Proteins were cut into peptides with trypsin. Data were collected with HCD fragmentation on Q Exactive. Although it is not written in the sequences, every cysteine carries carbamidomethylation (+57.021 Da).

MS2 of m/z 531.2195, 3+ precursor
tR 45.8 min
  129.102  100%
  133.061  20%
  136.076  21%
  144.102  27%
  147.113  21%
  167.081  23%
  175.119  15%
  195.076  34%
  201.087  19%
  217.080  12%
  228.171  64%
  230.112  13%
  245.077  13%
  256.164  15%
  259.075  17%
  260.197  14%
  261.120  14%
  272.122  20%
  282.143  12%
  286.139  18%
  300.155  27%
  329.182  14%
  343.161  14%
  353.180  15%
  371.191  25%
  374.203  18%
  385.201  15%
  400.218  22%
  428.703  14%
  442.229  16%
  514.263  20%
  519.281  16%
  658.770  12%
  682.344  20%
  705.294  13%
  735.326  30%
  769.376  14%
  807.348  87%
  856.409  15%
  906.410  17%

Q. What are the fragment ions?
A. y(1)-H2O at 129.10; immonium Y at 136.08; y(1) at 147.11; b(2)-NH3 at 259.08; y(7) 2+ at 428.70; y(4) at 519.28; y(11) 2+ at 658.77; y(5) at 682.34; y(6) at 769.38; y(7) at 856.41

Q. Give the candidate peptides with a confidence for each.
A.
- QM(+15.99)DETDSSYDKEK (very high, 99%)

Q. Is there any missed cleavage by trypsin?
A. The missed-cleavage count is 1, with no cut after K11.

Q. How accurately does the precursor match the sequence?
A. The calculated m/z equals 531.2191; accordingly, the error equals +0.7 ppm.

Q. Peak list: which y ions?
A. y1, y4, y5, y6, y7 and y11.

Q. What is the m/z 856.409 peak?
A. That's y(7) at m/z 856.409, in other words the last 7 residues (SSYDKEK), charge 1+.